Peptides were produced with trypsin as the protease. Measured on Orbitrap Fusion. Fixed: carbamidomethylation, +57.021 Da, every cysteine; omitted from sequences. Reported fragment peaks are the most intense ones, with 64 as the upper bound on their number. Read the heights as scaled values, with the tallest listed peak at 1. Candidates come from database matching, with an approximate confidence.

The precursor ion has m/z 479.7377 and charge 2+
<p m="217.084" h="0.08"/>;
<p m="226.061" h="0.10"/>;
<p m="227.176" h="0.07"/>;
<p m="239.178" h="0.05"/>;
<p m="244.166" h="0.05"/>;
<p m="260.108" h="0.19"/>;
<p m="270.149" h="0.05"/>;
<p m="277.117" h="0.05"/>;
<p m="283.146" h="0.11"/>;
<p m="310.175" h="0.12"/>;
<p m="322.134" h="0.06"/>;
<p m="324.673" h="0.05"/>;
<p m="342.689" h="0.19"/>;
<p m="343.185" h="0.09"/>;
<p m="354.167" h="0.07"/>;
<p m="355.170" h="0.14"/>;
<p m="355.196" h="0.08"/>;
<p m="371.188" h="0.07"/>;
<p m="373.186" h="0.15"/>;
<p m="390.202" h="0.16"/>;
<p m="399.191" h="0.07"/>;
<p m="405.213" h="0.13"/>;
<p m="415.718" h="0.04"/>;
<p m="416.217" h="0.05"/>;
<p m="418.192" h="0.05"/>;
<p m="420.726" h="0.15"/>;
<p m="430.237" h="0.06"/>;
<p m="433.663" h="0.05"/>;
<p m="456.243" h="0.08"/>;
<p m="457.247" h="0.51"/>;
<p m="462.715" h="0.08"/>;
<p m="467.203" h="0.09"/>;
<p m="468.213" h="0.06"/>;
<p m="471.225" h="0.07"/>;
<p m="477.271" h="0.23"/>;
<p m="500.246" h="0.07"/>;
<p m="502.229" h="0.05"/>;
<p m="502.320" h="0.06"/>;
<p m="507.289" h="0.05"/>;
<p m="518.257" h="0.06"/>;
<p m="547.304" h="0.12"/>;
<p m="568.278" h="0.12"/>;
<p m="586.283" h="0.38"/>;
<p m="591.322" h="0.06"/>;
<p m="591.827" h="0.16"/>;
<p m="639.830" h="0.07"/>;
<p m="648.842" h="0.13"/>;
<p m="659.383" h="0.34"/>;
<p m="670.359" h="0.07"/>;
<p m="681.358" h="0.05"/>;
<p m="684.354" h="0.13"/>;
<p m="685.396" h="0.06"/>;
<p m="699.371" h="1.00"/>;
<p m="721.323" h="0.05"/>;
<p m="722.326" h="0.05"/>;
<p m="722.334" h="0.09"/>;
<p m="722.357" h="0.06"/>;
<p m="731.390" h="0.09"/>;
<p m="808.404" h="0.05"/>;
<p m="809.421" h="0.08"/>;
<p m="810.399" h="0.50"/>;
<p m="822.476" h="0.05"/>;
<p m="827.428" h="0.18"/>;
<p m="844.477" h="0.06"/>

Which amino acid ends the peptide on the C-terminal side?
Lysine, K.

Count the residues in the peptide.
Number of residues: 7.

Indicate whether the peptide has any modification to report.
Nope.

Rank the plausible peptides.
{"MQIEFYK": "99%"}

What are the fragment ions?
260.108 [b2] | 277.117 [internal EF] | 310.175 [y2] | 373.186 [b3] | 390.202 [internal IEF] | 405.213 [y6-18^2] | 457.247 [y3] | 471.225 [p-17^2] | 502.229 [b4] | 518.257 [internal QIEF] | 568.278 [y4-18] | 586.283 [y4] | 681.358 [y5-18] | 699.371 [y5] | 809.421 [y6-18] | 810.399 [y6-17] | 827.428 [y6]